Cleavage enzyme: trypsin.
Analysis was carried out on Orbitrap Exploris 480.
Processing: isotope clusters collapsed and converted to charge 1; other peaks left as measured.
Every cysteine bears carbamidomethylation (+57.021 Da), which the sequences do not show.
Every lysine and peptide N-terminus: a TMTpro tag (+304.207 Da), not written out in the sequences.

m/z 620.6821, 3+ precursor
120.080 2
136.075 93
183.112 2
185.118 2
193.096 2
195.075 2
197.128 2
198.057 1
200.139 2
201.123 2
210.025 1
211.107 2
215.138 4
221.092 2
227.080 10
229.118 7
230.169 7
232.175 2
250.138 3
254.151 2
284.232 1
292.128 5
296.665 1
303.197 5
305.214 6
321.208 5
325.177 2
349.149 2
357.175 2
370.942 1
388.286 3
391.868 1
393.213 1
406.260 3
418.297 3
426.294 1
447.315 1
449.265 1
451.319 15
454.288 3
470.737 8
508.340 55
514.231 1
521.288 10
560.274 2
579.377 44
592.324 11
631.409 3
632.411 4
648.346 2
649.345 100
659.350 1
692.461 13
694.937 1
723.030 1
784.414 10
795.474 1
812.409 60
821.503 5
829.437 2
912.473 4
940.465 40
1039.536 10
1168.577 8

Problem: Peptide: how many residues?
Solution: 12 residues.

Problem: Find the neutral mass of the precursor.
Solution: That works out to 1859.024 Da: (m/z − 1.00728) × 3.

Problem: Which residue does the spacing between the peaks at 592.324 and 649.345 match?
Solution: The gap equals 57.021 and corresponds to glycine (G), which has a residue mass of 57.021.

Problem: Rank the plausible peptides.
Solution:
1. TDAGYQVEIAGK, 99%

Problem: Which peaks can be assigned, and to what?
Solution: 136.075 -> Imm-Y, 193.096 -> int(GY-CO), 201.123 -> int(VE-CO), 211.107 -> int(VE-H2O), 221.092 -> int(GY), 229.118 -> int(VE), 292.128 -> int(YQ), 305.214 -> intact tag, 349.149 -> int(GYQ), 357.175 -> int(QVE), 406.260 -> b(1)+, 451.319 -> y(1)+, 508.340 -> y(2)+, 521.288 -> b(2)+, 579.377 -> y(3)+, 592.324 -> b(3)+, 649.345 -> b(4)+, 692.461 -> y(4)+, 784.414 -> a(5)+, 812.409 -> b(5)+, 821.503 -> y(5)+, 912.473 -> a(6)+, 940.465 -> b(6)+, 1039.536 -> b(7)+, 1168.577 -> b(8)+

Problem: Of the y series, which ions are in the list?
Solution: y1, y2, y3, y4 and y5.

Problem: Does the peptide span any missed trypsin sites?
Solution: Missed sites: 0.